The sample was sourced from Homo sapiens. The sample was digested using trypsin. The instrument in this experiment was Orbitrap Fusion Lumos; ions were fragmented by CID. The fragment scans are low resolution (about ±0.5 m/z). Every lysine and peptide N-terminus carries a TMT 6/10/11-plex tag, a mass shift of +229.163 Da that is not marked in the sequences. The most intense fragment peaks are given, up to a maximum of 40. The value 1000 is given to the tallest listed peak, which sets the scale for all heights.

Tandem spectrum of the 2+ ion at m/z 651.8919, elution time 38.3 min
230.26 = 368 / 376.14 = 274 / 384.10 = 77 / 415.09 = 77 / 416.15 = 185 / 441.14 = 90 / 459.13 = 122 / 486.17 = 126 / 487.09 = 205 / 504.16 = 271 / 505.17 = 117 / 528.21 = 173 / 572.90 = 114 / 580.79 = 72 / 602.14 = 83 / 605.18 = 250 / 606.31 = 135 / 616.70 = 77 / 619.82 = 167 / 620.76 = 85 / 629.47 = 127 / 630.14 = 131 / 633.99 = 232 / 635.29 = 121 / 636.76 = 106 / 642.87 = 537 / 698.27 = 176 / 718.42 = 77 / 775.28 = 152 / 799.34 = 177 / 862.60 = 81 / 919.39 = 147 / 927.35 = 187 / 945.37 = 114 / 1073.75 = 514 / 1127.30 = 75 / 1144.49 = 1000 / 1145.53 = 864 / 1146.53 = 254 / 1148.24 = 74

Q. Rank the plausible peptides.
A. PGGSGLTGAK
Match confidence: high

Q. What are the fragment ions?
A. 376.14 (y1) | 384.10 (b2) | 441.14 (b3) | 486.17 (y3-H2O) | 487.09 (y3-NH3) | 504.16 (y3) | 505.17 (y3 isotope) | 528.21 (b4) | 605.18 (y4) | 642.87 (prec-H2O++) | 698.27 (b6) | 718.42 (y5) | 775.28 (y6) | 799.34 (b7) | 919.39 (y8) | 927.35 (b9)

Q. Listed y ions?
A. y1, y3, y4, y5, y6 and y8.

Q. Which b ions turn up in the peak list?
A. b2, b3, b4, b6, b7 and b9.

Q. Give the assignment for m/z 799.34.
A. The peak at m/z 799.34 comes from b7, that is, the first 7 residues (PGGSGLT), charge 1+.

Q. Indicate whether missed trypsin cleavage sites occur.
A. Missed sites: 0.